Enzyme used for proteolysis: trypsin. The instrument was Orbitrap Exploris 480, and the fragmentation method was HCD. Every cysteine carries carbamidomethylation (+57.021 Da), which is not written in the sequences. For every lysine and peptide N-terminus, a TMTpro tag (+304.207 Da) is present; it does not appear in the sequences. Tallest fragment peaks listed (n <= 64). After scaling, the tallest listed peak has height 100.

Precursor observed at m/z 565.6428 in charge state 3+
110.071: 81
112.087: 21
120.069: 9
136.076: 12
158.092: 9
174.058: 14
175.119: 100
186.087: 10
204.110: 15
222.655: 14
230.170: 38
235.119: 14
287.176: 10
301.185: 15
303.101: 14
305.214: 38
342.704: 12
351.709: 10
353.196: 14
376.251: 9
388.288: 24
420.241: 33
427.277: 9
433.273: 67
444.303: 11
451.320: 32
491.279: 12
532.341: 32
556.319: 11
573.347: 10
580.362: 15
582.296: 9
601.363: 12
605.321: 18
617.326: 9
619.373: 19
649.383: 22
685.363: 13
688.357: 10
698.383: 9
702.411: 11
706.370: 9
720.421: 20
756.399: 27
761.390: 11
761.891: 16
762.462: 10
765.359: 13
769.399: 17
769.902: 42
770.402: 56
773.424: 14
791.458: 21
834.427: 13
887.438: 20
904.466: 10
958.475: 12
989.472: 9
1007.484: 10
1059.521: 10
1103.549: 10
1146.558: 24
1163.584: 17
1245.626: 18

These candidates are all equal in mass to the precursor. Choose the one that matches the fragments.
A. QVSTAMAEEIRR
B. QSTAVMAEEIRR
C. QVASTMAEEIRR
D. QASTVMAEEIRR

A, namely QVSTAMAEEIRR.

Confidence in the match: near certain
Peak assignments:
- y1, 175.119
- y3, 444.303
- y3(2+), 222.655
- y4, 573.347
- y4(2+), 287.176
- y6, 773.424
- y7, 904.466
- y10, 1163.584
- y10(2+), 582.296
- b1, 433.273
- b2, 532.341
- b3, 619.373
- b4, 720.421
- b5, 791.458
- y1-NH3, 158.092
- y3-NH3, 427.277
- y4-NH3, 556.319
- y5-NH3, 685.363
- y6-NH3, 756.399
- y7-NH3, 887.438
- y8-NH3, 958.475
- y9-NH3, 1059.521
- y10-NH3, 1146.558
- y11-NH3, 1245.626
- b3-H2O, 601.363
- b4-H2O, 702.411
- imm. R-NH3, 112.087
- cleaved tag, 305.214